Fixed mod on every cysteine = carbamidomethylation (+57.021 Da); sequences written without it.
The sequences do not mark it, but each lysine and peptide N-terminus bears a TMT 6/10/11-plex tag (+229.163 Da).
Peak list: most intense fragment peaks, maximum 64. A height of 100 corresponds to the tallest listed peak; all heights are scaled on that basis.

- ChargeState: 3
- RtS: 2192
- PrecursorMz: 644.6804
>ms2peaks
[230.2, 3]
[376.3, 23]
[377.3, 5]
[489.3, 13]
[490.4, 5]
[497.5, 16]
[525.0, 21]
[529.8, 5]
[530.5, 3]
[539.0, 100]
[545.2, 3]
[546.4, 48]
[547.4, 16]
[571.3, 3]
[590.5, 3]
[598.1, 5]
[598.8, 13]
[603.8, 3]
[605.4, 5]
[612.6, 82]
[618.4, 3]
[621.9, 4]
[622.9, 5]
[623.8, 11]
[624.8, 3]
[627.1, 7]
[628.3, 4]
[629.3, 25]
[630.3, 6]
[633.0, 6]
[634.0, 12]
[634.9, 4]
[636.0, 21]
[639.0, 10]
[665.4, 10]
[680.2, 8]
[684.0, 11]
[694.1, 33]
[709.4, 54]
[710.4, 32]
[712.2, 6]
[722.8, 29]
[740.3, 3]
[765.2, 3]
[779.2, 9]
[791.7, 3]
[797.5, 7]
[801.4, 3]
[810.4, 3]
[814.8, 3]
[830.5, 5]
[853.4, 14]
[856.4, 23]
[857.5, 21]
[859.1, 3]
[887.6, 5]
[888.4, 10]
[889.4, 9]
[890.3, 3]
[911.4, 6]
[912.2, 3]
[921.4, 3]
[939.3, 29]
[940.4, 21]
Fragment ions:
* 376.3 = y1 +K
* 546.4 = y3 +GL
* 709.4 = y4 +Y
* 856.4 = y5 +F
* 497.5 = y6++ +H
* 605.4 = y8++ +SE
* 801.4 = y12++
* 810.4 = b6
* 939.3 = b7 +E
* 539.0 = b8++ +H
* 612.6 = b9++ +F
* 694.1 = b10++ +Y
* 779.2 = b12++ +GL
* 489.3 = y2 or b3
* 722.8 = y10++ or b11++
* 639.0 = p-H2O+++
* 377.3 = y1 isotope
* 547.4 = y3 isotope
* 710.4 = y4 isotope
* 940.4 = b7 isotope
ID: TSASFSEHFYGLK
Probability: 0.99
Modifications: only the fixed ones
Formula: C84[13C]8H136N18[15N]2O25
Calculated monoisotopic mass: 1931.0195 Da
Intensity explained: 64%
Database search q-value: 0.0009
Observed mass: 1931.019 Da

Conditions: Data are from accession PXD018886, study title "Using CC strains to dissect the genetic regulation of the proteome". organism=Mus musculus. The sample: material: liver; strain: Collaborative Cross inbred strains (mixed); mixed: 10 Collaborative Cross mice of both sexes plus pooled reference channel. The proteins had been digested by trypsin. Acquisition: CID on Orbitrap Fusion Lumos. Low-resolution MS/MS; allow 0.5 m/z on fragment masses.